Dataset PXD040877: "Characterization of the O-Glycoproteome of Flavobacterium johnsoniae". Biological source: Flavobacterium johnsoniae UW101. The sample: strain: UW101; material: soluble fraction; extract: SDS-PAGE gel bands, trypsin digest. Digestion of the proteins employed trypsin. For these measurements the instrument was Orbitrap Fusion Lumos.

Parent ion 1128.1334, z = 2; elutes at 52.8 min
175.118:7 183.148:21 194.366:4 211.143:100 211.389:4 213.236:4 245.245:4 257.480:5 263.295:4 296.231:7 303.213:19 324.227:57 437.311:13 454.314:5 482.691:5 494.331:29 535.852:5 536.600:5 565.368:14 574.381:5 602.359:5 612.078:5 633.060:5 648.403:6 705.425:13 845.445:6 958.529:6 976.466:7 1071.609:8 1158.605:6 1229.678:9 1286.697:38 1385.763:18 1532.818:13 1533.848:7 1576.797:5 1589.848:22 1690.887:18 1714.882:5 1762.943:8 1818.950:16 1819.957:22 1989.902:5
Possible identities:
  [Delta:H(2)C(2)]-IAIIGATGFVGSAILNELADRK (90%)
Mods: an acetaldehyde adduct on the N-terminus
Calculated monoisotopic mass: 2254.2685 Da
Mass error: -7.2 ppm
Share of listed intensity explained: 81%
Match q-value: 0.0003
Source protein: NAD-dependent epimerase/dehydratase (Fjoh_5020, A5F9V2)
Location: 3-24
Stretches of unproven order: I1-A2, S12-A13, N16-E17, L18-D20, R21-K22
Explained peaks:
* 303.213 = y_2
* 602.359 = y_5
* 845.445 = y_7
* 958.529 = y_8
* 1071.609 = y_9
* 1229.678 = y_11
* 1286.697 = y_12
* 1385.763 = y_13
* 1532.818 = y_14
* 1589.848 = y_15
* 1690.887 = y_16
* 1818.950 = y_18
* 211.143 = b_2
* 324.227 = b_3
* 437.311 = b_4
* 494.331 = b_5
* 565.368 = b_6
* 648.403 = b_7-H2O
* 705.425 = b_8-H2O
* 183.148 = a_2
* 296.231 = a_3
* 1819.957 = y_18 iso1